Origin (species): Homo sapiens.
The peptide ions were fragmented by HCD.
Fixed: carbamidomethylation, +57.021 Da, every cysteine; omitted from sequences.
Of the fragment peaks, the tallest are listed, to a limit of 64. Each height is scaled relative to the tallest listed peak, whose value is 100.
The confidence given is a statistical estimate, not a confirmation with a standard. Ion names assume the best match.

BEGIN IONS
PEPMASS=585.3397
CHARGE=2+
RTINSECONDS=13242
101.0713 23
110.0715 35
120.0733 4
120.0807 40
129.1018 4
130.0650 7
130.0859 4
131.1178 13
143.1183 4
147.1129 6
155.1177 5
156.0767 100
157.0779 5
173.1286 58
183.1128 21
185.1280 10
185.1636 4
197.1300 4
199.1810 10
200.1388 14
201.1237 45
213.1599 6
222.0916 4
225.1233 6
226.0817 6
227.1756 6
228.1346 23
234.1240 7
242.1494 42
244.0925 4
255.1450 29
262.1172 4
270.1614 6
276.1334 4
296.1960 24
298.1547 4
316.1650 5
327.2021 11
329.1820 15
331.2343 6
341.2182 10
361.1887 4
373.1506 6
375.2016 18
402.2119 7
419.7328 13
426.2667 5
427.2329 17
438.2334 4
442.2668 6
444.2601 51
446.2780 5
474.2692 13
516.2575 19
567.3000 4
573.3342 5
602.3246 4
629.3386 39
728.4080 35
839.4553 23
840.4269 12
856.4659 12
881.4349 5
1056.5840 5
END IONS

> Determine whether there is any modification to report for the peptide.
Negative.

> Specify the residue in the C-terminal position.
Histidine (H).

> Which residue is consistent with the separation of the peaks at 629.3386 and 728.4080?
A residue mass of 99.0684, that of valine (V), matches the observed gap of 99.0694.

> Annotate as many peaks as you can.
156.0767,y1 +H
255.1450,y2 +V
402.2119,y3 +F
516.2575,y4 +N
629.3386,y5 +L
728.4080,y6 +V
856.4659,y7 +Q
1056.5840,y9 +SL
201.1237,b2 +LS
442.2668,b4 +LQ
183.1128,b2-H2O
296.1960,b3-H2O
173.1286,a2
185.1636,VL-CO internal
200.1388,QV-CO internal
213.1599,VL internal
228.1346,QV internal
234.1240,NF-CO internal
242.1494,LQ internal
262.1172,NF internal
327.2021,VLN internal
329.1820,SLQ internal
341.2182,LQV internal
361.1887,NFV internal
375.2016,LNF internal
474.2692,VLNF internal
101.0713,immonium Q
110.0715,immonium H
120.0807,immonium F
157.0779,y1 isotope

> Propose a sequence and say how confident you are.
LSLQVLNFVH - almost certain

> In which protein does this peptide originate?
Protein FAM91A1 (FAM91A1, Q658Y4), residues 765 to 774.